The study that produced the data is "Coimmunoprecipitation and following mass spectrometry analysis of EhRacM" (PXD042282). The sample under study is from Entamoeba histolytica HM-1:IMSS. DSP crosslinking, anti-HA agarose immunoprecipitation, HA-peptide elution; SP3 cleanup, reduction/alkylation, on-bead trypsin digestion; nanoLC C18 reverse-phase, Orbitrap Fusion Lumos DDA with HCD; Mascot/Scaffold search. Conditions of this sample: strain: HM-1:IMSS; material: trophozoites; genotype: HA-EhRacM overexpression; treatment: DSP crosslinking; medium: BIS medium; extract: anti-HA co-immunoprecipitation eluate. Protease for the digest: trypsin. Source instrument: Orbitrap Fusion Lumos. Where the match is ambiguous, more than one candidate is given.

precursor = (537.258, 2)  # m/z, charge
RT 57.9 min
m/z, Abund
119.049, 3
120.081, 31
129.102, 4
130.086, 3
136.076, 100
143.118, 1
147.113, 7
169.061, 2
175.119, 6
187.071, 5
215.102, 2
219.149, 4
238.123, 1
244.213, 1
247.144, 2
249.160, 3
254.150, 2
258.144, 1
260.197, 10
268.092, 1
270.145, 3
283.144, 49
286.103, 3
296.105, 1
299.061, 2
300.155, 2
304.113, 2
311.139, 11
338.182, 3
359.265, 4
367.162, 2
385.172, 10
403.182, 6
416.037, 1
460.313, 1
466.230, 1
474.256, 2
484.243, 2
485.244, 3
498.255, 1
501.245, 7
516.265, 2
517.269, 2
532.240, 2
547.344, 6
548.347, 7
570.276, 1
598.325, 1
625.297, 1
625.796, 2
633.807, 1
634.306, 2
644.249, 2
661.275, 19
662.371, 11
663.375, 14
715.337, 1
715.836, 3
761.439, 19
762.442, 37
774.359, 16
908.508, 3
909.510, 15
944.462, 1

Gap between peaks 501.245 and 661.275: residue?
Between the peaks lies a gap of 160.030, matching cysteine (C) with carbamidomethylation, for which the residue mass is 160.031.

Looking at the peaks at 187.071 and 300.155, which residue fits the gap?
Observed 113.084, residue mass 113.084, matched to leucine or isoleucine (L/I).

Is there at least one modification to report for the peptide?
Yes: carbamidomethylation on C5.

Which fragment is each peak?
136.076,Imm-Y
661.275,y(4)
774.359,y(5)
501.245,y(3)
175.119,y(1)
187.071,b(2)
338.182,y(2)
169.061,b(2)-H2O
300.155,b(3)
644.249,y(4)-NH3
944.462,y(7)

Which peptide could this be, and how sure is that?
  EGILC[+57.0215]YYR, probability 99%
Another precursor seems to contribute: YFVDSTVLK (2+, m/z 536.29): y(1) 147.113, y(2) 260.197, b(2) 311.139, y(3) 359.265, y(4) 460.313, y(5) 547.344, y(6) 662.371, y(7) 761.439, y(8) 908.508